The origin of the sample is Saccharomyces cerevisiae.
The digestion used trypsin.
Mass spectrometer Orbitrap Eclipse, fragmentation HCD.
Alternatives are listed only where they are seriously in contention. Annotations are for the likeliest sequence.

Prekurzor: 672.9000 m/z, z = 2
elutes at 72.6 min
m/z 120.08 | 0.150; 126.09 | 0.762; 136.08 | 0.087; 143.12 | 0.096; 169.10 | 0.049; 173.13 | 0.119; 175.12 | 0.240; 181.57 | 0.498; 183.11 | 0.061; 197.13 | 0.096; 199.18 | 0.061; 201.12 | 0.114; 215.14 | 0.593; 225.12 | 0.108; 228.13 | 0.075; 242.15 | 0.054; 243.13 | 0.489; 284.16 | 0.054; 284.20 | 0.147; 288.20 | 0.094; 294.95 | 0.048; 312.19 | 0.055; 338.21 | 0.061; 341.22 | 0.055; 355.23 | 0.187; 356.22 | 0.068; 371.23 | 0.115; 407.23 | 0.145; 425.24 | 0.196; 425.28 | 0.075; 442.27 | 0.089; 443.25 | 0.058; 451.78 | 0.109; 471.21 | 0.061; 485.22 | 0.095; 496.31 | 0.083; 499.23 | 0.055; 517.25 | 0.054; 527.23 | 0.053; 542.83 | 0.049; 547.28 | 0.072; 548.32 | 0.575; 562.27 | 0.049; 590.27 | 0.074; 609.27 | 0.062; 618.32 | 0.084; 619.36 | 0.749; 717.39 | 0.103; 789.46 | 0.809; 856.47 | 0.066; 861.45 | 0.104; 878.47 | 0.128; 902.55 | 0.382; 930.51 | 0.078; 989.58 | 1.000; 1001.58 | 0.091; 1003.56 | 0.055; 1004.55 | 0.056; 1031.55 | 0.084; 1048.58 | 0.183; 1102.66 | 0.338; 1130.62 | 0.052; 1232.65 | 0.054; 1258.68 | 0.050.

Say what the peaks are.
175.12	y1
288.20	y2
548.32	y4
619.36	y5
789.46	y6
902.55	y7
451.78	y7++
989.58	y8
1102.66	y9
243.13	b2
356.22	b3
443.25	b4
542.83	y9-H2O++
225.12	b2-H2O
338.21	b3-H2O
425.24	b4-H2O
215.14	a2
169.10	int. AP
173.13	int. LS-CO
183.11	int. LS-H2O
201.12	int. LS
242.15	int. K[+42.0106]A
284.20	int. LK[+42.0106]
355.23	int. LK[+42.0106]A
371.23	int. SLK[+42.0106]
442.27	int. SLK[+42.0106]A
126.09	imm(K(ac)-NH3)
136.08	imm(Y)
143.12	imm(K(ac))

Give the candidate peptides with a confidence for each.
ELLSLK[+42.0106]APYLR
Confidence: high

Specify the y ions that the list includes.
y1, y2, y4, y5, y6, y7, y8 and y9.